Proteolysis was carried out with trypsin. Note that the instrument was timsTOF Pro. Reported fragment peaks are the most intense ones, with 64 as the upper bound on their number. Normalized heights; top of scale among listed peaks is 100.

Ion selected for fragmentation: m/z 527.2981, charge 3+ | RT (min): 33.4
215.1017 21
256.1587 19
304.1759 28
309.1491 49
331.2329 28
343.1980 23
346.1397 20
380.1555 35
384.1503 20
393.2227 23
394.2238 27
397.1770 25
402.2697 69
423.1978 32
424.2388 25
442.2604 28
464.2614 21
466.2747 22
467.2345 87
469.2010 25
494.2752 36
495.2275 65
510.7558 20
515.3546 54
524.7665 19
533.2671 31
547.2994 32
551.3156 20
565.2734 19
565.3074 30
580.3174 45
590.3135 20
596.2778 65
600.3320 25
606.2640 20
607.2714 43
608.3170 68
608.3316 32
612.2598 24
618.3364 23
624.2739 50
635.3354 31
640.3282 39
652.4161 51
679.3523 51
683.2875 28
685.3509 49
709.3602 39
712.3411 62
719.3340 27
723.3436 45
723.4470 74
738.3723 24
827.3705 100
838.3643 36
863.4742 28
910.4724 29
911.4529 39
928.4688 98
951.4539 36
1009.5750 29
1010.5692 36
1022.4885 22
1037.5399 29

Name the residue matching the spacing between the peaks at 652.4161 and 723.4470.
Gap: 71.0309 | Match: alanine (A) | Residue mass: 71.0371

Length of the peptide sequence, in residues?
16 amino acid residues.

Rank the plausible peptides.
KVDVEGGATAHIAALK
Estimated probability: 99%

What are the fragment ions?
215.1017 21 n/a
256.1587 19 n/a
304.1759 28 n/a
309.1491 49 n/a
331.2329 28 y3
343.1980 23 b3
346.1397 20 n/a
380.1555 35 n/a
384.1503 20 n/a
393.2227 23 int. AHIA
394.2238 27 n/a
397.1770 25 n/a
402.2697 69 y4
423.1978 32 n/a
424.2388 25 n/a
442.2604 28 b4
464.2614 21 n/a
466.2747 22 n/a
467.2345 87 n/a
469.2010 25 n/a
494.2752 36 n/a
495.2275 65 n/a
510.7558 20 n/a
515.3546 54 y5
524.7665 19 n/a
533.2671 31 b11++
547.2994 32 n/a
551.3156 20 n/a
565.2734 19 n/a
565.3074 30 n/a
580.3174 45 n/a
590.3135 20 n/a
596.2778 65 n/a
600.3320 25 n/a
606.2640 20 n/a
607.2714 43 n/a
608.3170 68 n/a
608.3316 32 n/a
612.2598 24 n/a
618.3364 23 n/a
624.2739 50 n/a
635.3354 31 n/a
640.3282 39 n/a
652.4161 51 y6
679.3523 51 n/a
683.2875 28 n/a
685.3509 49 b7
709.3602 39 n/a
712.3411 62 n/a
719.3340 27 n/a
723.3436 45 n/a
723.4470 74 y7
738.3723 24 b8-H2O
827.3705 100 n/a
838.3643 36 n/a
863.4742 28 n/a
910.4724 29 b10-H2O
911.4529 39 b10-NH3
928.4688 98 b10
951.4539 36 n/a
1009.5750 29 y11
1010.5692 36 n/a
1022.4885 22 n/a
1037.5399 29 n/a

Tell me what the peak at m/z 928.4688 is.
m/z 928.4688 = b10; the first 10 residues (KVDVEGGATA), charge 1+.

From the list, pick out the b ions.
b3, b4, b7, b10 and b11.